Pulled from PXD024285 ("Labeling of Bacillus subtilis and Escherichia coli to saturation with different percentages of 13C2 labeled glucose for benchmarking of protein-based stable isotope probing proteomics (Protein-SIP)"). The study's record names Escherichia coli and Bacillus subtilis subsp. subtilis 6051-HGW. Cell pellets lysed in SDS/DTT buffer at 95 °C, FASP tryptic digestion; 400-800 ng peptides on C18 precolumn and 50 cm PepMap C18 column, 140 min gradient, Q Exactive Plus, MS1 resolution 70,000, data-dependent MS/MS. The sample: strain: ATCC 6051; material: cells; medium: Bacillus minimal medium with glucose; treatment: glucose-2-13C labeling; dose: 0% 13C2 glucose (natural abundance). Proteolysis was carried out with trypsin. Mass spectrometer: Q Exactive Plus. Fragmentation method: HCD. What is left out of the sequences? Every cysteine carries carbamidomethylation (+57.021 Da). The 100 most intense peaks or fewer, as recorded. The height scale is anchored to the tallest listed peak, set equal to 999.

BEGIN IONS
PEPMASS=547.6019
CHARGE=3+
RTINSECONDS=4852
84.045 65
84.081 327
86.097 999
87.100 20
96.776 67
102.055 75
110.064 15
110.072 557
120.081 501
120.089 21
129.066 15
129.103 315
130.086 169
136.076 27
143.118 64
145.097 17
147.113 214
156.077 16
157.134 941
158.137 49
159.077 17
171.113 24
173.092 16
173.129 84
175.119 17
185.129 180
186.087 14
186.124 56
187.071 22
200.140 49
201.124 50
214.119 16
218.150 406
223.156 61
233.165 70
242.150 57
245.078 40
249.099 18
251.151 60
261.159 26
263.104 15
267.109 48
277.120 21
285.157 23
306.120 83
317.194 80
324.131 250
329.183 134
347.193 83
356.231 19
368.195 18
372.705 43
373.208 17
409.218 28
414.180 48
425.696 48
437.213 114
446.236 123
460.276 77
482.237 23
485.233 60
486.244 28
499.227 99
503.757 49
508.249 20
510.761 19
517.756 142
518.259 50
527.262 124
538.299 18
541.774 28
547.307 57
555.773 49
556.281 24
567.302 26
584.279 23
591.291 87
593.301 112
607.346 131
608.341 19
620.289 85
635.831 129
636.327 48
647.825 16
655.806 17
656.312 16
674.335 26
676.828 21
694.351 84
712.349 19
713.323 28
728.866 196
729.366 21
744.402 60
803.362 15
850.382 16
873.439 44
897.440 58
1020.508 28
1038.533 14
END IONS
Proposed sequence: VANVTAFDETFEAAR
P(correct): 90%
Lower-ranked matches: none
Calculated mass: 1639.7842 Da | Explained intensity: 14% | Backbone bonds with an ion: 7 of 14 | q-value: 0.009 | Protein: Phosphoribosylamine--glycine ligase (purD, P12039) | Position in protein: 377-391 | Measured neutral mass: 1639.784 Da
Marked peaks:
ion	m/z
E-H2O immonium	84.045
E immonium	102.055
F immonium	120.081
a2+	143.118
b2+	171.113
y1+	175.119
b3+	285.157
y3+	317.194
y4+	446.236
b6-H2O+	538.299
y5+	593.301
y11-H2O++	620.289
y6+	694.351
Likely interfering peptide: ALGEHLFEHFIEAK, 3+, precursor 547.62. Ions: y1+ 147.113, b2+ 185.129, y2+ 218.150, b3+ 242.150, y3+ 347.193, y4+ 460.276, b5+ 508.249, y5+ 607.346, y6+ 744.402, y8+ 1020.508